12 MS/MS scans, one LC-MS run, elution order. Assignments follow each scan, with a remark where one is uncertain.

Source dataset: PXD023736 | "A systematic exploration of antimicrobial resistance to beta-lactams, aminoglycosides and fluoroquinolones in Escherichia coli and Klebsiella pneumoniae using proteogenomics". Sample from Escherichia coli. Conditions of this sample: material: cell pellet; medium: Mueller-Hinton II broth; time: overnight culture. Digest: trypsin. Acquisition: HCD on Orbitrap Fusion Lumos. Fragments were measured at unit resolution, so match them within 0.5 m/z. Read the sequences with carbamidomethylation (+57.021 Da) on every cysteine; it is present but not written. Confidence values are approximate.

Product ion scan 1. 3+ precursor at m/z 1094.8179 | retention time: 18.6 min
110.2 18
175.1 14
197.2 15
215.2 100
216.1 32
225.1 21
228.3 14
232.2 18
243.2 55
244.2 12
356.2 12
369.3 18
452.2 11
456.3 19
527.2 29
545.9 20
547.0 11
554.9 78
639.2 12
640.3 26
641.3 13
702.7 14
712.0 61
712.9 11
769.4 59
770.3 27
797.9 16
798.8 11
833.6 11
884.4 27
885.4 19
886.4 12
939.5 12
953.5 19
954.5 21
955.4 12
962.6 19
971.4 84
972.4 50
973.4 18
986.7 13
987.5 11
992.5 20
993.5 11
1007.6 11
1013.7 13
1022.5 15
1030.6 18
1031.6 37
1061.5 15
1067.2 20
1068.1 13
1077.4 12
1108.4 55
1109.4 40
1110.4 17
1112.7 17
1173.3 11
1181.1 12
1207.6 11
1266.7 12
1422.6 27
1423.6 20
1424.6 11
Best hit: EILNTDSM(ox)HYHGSNAGN(deam)GGTVHSDEIASHGR picked at isotope +2, probability 90%
Mods: oxidation on M8 and deamidation on N17 | Formula: C133H202N44O52S | Bond coverage: 19 of 30
Peaks accounted for: {"175.1": "y1", "215.2": "a2", "225.1": "b2-H2O", "232.2": "y2", "243.2": "b2", "356.2": "b3", "369.3": "y3", "452.2": "b4-H2O", "456.3": "y4", "527.2": "y5", "554.9": "y10++", "640.3": "y6", "641.3": "y6 isotope", "712.0": "y14++", "769.4": "y7", "770.3": "y7 isotope", "797.9": "y16++", "833.6": "y17++", "884.4": "y8", "885.4": "y8 isotope", "953.5": "y20-H2O++ or y9-H2O", "962.6": "y20++", "971.4": "y9", "972.4": "y9 isotope", "1013.7": "y29+++", "1108.4": "y10", "1109.4": "y10 isotope", "1112.7": "y22++", "1181.1": "y23++", "1207.6": "y11", "1422.6": "y14", "1423.6": "y14 isotope"}

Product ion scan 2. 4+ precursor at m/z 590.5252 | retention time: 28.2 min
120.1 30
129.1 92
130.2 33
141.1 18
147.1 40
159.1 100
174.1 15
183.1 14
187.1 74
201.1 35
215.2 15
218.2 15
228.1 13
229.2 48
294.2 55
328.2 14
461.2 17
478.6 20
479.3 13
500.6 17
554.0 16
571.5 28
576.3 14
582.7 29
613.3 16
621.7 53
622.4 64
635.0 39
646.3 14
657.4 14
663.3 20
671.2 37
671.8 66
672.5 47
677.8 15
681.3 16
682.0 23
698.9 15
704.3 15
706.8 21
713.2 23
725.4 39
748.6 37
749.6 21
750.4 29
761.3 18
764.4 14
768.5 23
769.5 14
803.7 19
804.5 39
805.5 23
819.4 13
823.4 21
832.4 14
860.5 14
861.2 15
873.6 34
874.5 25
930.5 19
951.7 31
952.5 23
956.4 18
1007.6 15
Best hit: DAGEKLW(diox)DAVTGQHDKDDQAK, probability 80%
Peaks accounted for: {"129.1": "y1-H2O", "147.1": "y1", "159.1": "a2", "187.1": "b2", "218.2": "y2", "328.2": "y3-H2O", "461.2": "y4", "571.5": "y10++", "576.3": "y5", "621.7": "y11++", "671.8": "y12++", "704.3": "y6", "706.8": "y13++", "725.4": "y19+++", "764.4": "y14++", "819.4": "y7", "832.4": "b7", "873.6": "y15++", "956.4": "y8", "1007.6": "b18++"}

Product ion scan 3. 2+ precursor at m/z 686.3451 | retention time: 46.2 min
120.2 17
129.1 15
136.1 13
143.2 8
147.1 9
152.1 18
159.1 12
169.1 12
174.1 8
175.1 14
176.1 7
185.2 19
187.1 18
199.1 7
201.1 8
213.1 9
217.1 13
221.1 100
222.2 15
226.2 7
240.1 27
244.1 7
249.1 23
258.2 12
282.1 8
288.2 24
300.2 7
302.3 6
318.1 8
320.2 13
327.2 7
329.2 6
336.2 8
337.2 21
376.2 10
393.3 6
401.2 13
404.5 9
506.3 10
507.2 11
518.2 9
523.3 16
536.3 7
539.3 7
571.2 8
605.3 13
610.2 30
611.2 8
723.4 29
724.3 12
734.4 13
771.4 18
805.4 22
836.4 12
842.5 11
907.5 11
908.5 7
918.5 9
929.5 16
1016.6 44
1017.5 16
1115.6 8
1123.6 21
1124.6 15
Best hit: TFSEAIISGEW(kyn)K, probability 90%
Mods: oxidation to kynurenine on W11 | Formula: C62H94N14O21 | Error: +2.8 ppm | Bond coverage: 9 of 11 | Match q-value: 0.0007
Peaks accounted for: {"120.2": "imm F", "129.1": "y1-H2O", "147.1": "y1", "221.1": "a2", "249.1": "b2", "318.1": "b3-H2O", "320.2": "y2-NH3", "336.2": "b3", "337.2": "y2", "506.3": "y4-NH3", "518.2": "b5-H2O", "523.3": "y4", "536.3": "b5", "610.2": "y5", "611.2": "y5 isotope", "723.4": "y6", "724.3": "y6 isotope", "734.4": "a7", "836.4": "y7", "907.5": "y8", "908.5": "y8 isotope", "1123.6": "y10", "1124.6": "y10 isotope"}

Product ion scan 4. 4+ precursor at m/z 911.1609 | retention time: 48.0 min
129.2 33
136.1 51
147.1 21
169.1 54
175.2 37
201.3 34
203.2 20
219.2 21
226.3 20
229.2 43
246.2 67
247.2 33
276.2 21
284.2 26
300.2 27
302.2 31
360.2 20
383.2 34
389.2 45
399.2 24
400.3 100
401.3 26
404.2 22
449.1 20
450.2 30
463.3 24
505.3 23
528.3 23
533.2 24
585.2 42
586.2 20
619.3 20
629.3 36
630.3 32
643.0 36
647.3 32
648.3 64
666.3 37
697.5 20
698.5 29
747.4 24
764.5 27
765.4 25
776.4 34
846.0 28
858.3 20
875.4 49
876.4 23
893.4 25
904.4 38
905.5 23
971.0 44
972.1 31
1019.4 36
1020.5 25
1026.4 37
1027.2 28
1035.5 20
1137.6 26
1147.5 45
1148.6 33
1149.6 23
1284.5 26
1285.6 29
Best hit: LDAATM(ox)QQPVSDADIQSYYDQHQDQFTQPQR picked at isotope +1, probability 65% / LDAATM(ox)QQPVSDADIQ(deam)SYYDQHQDQFTQPQR, probability 15%
Peaks accounted for, assuming the first: {"136.1": "imm Y", "175.2": "y1", "229.2": "b2", "300.2": "b3", "400.3": "y3", "401.3": "y3 isotope", "528.3": "y4", "619.3": "b6", "629.3": "y5", "643.0": "y10++", "747.4": "b7", "764.5": "y12++", "776.4": "y6", "846.0": "y13++", "858.3": "b8-NH3", "875.4": "b8", "876.4": "b8 isotope", "904.4": "y7", "905.5": "y7 isotope", "971.0": "y15++", "1019.4": "y8", "1020.5": "y8 isotope", "1147.5": "y9", "1148.6": "y9 isotope", "1284.5": "y10", "1285.6": "y21++"}

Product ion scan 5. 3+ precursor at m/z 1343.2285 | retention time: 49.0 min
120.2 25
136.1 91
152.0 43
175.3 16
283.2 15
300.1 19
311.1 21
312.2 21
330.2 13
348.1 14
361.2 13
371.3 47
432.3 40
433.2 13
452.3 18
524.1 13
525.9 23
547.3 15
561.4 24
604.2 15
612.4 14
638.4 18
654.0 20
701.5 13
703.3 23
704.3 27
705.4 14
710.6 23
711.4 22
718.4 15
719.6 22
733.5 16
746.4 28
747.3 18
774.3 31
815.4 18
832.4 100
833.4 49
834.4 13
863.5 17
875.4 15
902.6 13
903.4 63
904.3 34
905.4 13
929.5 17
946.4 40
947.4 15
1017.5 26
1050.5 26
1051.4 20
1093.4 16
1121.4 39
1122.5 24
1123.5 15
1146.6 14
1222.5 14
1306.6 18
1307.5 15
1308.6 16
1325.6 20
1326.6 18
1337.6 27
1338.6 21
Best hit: RVDTCAAEFATDTAYM(ox)YSTYEEECEANPSTDREK picked at isotope +1, probability 99%
Mods: oxidation on M16 | Formula: C166H248N44O67S3 | Bond coverage: 15 of 33 | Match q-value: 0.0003
Peaks accounted for: {"120.2": "imm F", "136.1": "imm Y", "371.3": "b3", "432.3": "y3", "433.2": "y3 isotope", "452.3": "b8++", "525.9": "b9++", "547.3": "y4", "561.4": "b10++", "703.3": "b6", "718.4": "y12++ or y6-NH3", "774.3": "b7", "832.4": "y7", "833.4": "y7 isotope", "875.4": "a8", "903.4": "b8", "904.3": "b8 isotope", "929.5": "y8-NH3", "946.4": "y8", "947.4": "y8 isotope", "1017.5": "y9", "1050.5": "b9", "1051.4": "b9 isotope", "1121.4": "b10", "1122.5": "b10 isotope", "1146.6": "y10", "1222.5": "b11", "1306.6": "y11", "1307.5": "y11 isotope", "1337.6": "b12", "1338.6": "b12 isotope"}

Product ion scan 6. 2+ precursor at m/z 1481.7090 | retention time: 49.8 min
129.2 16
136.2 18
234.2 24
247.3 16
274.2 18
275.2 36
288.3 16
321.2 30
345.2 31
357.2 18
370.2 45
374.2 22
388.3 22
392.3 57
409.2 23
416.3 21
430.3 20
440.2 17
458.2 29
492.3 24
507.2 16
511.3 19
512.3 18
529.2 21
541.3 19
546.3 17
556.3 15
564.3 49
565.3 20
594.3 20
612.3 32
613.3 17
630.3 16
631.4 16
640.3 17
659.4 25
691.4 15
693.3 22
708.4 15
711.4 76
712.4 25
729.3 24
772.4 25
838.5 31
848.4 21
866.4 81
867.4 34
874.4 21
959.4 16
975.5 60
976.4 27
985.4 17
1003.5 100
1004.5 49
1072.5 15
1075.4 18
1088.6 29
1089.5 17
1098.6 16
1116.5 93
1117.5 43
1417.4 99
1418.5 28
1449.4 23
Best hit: ATGDIATVHHLPPTLM(ox)AQW(diox)YFGDASSK, probability 80%
Peaks accounted for: {"129.2": "y1-H2O", "136.2": "imm Y", "234.2": "y2", "321.2": "y3", "345.2": "b4", "374.2": "y4-H2O", "392.3": "y4", "430.3": "a5", "440.2": "b5-H2O", "458.2": "b5", "507.2": "y5", "511.3": "b6-H2O", "529.2": "b6", "546.3": "y6-H2O", "564.3": "y6", "565.3": "y6 isotope", "612.3": "b7-H2O", "613.3": "b7-H2O isotope", "630.3": "b7", "693.3": "y7-H2O", "711.4": "y7", "712.4": "y7 isotope", "729.3": "b8", "838.5": "a9", "848.4": "b9-H2O", "866.4": "b9", "867.4": "b9 isotope", "874.4": "y8", "975.5": "a10", "985.4": "b10-H2O", "1003.5": "b10", "1004.5": "b10 isotope", "1075.4": "y9-NH3", "1088.6": "a11", "1098.6": "b11-H2O", "1116.5": "b11", "1117.5": "b11 isotope"}

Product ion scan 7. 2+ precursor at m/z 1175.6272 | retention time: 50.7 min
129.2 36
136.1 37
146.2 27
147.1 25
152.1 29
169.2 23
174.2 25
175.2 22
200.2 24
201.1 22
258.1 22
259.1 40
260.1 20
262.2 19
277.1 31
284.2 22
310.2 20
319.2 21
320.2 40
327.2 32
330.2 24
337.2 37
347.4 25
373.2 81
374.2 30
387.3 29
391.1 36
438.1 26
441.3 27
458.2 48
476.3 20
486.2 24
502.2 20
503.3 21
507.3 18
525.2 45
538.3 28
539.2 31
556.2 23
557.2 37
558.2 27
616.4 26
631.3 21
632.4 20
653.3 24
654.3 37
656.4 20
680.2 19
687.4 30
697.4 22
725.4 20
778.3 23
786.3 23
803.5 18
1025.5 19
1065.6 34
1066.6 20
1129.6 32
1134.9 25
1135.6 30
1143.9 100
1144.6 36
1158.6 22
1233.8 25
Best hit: RVVVTGLGM(ox)LSPVGNTVESTW(kyn)K, probability 35%
Peaks accounted for: {"129.2": "a1", "319.2": "y2-H2O", "327.2": "a3", "337.2": "y2", "438.1": "y3", "507.3": "y4-H2O", "525.2": "y4", "538.3": "b5-NH3", "654.3": "y5", "697.4": "a7", "725.4": "b7", "1025.5": "y9 or b10-NH3", "1129.6": "b11"}

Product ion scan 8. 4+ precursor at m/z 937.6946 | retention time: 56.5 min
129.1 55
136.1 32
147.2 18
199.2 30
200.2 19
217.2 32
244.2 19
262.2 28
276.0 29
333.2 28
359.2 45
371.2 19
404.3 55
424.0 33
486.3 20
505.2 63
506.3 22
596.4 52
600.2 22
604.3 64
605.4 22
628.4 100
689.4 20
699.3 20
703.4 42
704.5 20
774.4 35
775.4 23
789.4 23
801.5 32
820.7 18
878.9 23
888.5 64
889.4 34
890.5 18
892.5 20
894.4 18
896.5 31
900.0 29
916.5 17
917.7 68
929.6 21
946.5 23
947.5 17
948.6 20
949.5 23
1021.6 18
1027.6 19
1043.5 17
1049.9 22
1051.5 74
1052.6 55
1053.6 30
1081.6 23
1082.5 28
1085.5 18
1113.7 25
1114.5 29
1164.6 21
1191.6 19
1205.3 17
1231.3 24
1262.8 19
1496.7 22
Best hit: CDKPVVMVGAM(diox)RPSTSM(ox)SADGPFNLYNAVVTAADK, probability 35% / CDKPVVM(ox)VGAM(diox)RPSTSMSADGPFNLYNAVVTAADK, probability 25% / CDKPVVM(diox)VGAMRPSTSM(ox)SADGPFNLYNAVVTAADK, probability 20%
Too few site-determining ions to place the modification firmly.
Peaks accounted for, assuming the first: {"129.1": "y1-H2O", "136.1": "imm Y", "147.2": "y1", "262.2": "y2", "276.0": "b2", "333.2": "y3", "404.3": "y4", "505.2": "y5", "506.3": "y5 isotope", "600.2": "b5", "604.3": "y6", "605.4": "y6 isotope", "699.3": "b6", "703.4": "y7", "704.5": "y7 isotope", "774.4": "y8", "888.5": "y9", "889.4": "y9 isotope", "900.0": "b25+++", "929.6": "b8", "948.6": "b17++", "1027.6": "b19++", "1051.5": "y10", "1052.6": "y10 isotope", "1113.7": "b21++", "1164.6": "y11"}

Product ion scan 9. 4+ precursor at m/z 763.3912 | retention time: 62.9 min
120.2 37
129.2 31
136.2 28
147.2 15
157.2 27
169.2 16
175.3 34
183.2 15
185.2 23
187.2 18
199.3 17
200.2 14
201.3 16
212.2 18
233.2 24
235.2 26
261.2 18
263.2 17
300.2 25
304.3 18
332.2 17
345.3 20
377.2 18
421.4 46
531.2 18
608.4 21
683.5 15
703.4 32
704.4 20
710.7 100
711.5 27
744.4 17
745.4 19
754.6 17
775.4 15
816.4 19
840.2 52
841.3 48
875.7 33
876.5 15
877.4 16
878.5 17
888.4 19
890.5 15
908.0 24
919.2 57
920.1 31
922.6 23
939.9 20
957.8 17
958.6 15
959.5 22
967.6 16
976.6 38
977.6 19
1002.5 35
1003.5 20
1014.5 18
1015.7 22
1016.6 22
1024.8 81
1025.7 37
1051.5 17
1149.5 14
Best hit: AIM(ox)ASDLGLNPN(deam)SAGSDIRVPLPPLTEER, probability 85% / AIM(ox)ASDLGLN(deam)PNSAGSDIRVPLPPLTEER, probability 5%
Too few site-determining ions to place the modification firmly.
Mods: oxidation on M3 and deamidation on N12 | Formula: C130H216N36O46S | Error: -1.1 ppm | Bond coverage: 14 of 28 | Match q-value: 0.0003
Peaks accounted for, assuming the first: {"157.2": "a2 or y1-H2O", "175.3": "y1", "185.2": "b2", "304.3": "y2 or a3", "332.2": "b3", "421.4": "y7++", "710.7": "y12++", "744.4": "y6", "775.4": "b8", "816.4": "b17++ or y23+++", "840.2": "y15++", "875.7": "y16++", "888.4": "b9", "919.2": "y17++", "976.6": "y18++", "1002.5": "b10", "1003.5": "b10 isotope", "1024.8": "y19++", "1051.5": "y9"}

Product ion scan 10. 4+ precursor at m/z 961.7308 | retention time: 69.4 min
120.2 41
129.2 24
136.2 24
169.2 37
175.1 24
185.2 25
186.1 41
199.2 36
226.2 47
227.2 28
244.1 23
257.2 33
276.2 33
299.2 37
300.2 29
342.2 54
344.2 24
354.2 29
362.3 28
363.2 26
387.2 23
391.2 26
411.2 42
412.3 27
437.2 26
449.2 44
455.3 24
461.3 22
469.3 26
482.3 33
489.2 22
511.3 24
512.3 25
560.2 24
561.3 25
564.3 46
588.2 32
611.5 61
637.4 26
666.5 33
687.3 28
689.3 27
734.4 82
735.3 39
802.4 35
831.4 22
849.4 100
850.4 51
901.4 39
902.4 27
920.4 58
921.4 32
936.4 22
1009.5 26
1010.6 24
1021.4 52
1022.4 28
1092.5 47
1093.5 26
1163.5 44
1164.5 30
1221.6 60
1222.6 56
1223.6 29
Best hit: FAGDLGQLVAGQIM(ox)QSPAGKTPQGQALAATAN(deam)GIDSNTK, probability 85%
Mods: oxidation on M14 and deamidation on N32 | Formula: C163H267N47O58S | Error: -4.4 ppm | Bond coverage: 15 of 38 | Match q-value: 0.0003
Peaks accounted for: {"120.2": "imm F", "276.2": "b3", "344.2": "y3-H2O", "362.3": "y3", "391.2": "b4", "449.2": "y4", "511.3": "y10++", "561.3": "b6", "564.3": "y5", "689.3": "b7", "734.4": "y7", "735.3": "y7 isotope", "802.4": "b8", "831.4": "y8-H2O or y17++", "849.4": "y8", "850.4": "y8 isotope", "901.4": "b9", "920.4": "y9", "921.4": "y9 isotope", "1021.4": "y10", "1022.4": "y10 isotope", "1092.5": "y11", "1093.5": "y11 isotope", "1163.5": "y12", "1164.5": "y12 isotope"}

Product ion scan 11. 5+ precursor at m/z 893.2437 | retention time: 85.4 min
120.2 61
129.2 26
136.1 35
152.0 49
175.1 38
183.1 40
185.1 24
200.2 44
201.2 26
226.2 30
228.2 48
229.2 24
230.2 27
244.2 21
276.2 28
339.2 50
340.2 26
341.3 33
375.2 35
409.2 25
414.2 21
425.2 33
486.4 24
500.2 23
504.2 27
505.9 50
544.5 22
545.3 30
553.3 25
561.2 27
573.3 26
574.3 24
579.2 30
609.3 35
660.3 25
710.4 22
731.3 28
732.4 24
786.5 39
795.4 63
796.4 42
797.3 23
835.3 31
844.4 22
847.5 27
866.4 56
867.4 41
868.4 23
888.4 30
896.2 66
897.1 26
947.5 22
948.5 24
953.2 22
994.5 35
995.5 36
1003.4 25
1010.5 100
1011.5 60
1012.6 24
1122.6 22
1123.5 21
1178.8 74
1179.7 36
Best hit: TTNDM(ox)PIVDPQGFDALNLFPLQINPHFTNALPEGHKGETR picked at isotope +1, probability 45% / TTNDM(ox)PIVDPQGFDALN(deam)LFPLQINPHFTNALPEGHKGETR, probability 15% / TTNDM(ox)PIVDPQGFDALNLFPLQIN(deam)PHFTNALPEGHKGETR, probability 10% / TTNDM(ox)PIVDPQGFDALNLFPLQ(deam)INPHFTNALPEGHKGETR, probability 5%
Peaks accounted for, assuming the first: {"120.2": "imm F", "175.1": "y1", "185.1": "b2-H2O", "276.2": "y2", "414.2": "b4-H2O", "505.9": "y9++", "561.2": "b5-H2O", "573.3": "y5-NH3", "579.2": "b5", "710.4": "y6-NH3", "835.3": "y22+++", "847.5": "y15++", "888.4": "b8", "896.2": "y16++", "953.2": "y17++", "1003.4": "b9", "1010.5": "y9", "1011.5": "y9 isotope", "1178.8": "y21++"}

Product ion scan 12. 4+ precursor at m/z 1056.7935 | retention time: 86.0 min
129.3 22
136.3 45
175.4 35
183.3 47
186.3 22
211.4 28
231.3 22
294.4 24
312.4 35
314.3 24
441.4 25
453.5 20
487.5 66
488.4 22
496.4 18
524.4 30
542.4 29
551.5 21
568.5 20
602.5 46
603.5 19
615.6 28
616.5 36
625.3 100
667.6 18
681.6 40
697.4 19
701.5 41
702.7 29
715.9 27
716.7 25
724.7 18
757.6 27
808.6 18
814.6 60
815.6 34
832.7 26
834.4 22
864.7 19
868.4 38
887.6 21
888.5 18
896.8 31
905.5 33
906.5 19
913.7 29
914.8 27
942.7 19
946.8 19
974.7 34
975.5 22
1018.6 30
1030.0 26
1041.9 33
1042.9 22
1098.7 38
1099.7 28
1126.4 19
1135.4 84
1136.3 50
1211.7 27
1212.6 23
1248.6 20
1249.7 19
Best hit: none found